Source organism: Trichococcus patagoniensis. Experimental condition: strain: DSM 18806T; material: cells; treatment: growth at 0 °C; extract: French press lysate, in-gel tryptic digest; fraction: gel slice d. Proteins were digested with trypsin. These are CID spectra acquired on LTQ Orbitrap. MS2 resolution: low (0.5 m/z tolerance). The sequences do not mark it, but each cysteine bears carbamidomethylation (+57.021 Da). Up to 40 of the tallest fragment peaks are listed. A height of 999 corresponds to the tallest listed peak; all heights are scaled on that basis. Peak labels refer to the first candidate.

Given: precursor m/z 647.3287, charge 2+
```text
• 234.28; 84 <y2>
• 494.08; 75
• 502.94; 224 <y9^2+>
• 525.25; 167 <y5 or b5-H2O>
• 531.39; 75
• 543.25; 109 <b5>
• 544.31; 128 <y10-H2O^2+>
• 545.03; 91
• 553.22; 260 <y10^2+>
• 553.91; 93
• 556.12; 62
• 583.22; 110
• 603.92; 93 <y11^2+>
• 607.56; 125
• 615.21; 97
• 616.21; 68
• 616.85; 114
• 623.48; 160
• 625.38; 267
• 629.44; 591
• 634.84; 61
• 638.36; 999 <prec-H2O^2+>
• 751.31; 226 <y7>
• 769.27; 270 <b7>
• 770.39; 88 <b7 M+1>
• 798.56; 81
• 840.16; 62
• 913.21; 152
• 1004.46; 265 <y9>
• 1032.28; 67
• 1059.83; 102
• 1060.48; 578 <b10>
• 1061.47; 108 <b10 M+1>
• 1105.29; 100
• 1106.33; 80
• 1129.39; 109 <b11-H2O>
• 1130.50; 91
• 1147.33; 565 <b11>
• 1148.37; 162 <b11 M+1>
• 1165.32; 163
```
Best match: STTPRPEGSFSK
Certainty: confident, 99%
Alternatives: none in contention
PTMs: none
Elemental formula: C55H88N16O20
Mass error: +5.2 ppm
Bonds covered: 7 of 11
Species: Trichococcus patagoniensis